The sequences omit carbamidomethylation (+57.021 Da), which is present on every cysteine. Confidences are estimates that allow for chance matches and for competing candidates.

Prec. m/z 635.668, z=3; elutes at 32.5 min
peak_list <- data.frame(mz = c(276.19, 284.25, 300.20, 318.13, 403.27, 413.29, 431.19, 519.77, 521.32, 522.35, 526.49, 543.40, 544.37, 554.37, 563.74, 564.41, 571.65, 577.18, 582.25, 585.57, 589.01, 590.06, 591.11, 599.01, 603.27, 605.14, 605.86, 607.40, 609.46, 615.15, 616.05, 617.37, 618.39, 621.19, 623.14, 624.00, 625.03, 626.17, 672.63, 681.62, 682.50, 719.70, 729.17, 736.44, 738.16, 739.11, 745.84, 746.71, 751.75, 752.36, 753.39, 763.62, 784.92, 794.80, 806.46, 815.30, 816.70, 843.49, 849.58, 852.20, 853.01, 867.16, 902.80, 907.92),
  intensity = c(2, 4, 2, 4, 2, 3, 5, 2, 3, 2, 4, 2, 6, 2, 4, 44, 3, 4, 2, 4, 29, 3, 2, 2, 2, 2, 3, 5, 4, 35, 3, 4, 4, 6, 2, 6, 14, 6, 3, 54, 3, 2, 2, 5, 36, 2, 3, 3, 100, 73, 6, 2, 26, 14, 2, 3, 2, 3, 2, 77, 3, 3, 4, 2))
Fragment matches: {"276.19": "y2 +TR", "607.40": "y5 +TTE", "736.44": "y6 +E", "849.58": "y7 +I", "625.03": "y10++ +NER", "681.62": "y11++ +I", "738.16": "y12++ +I", "794.80": "y13++ +L", "852.20": "y14++ +D", "318.13": "b3 +TTD", "431.19": "b4 +L", "544.37": "b5 +I", "300.20": "b3-H2O", "413.29": "b4-H2O"}
Peptide: TTDLIINERIETTETR
Est. probability: 99%
Monoisotopic mass: 1903.9851 Da
Taxon: Bacillus subtilis
Measured neutral mass: 1903.982 Da
Order not fixed by the main ion series: N7-R9, T12-E14, T15-R16

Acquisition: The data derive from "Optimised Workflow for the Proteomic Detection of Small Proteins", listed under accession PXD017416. The biological material was derived from Bacillus subtilis subsp. subtilis str. 168. Sample conditions: strain: 168 trp+; material: cells (intracellular proteins); extract: Arg-C digest; method: LTQ Orbitrap Elite, CID. The data were collected using CID fragmentation. Fragment tolerance: 0.5 m/z.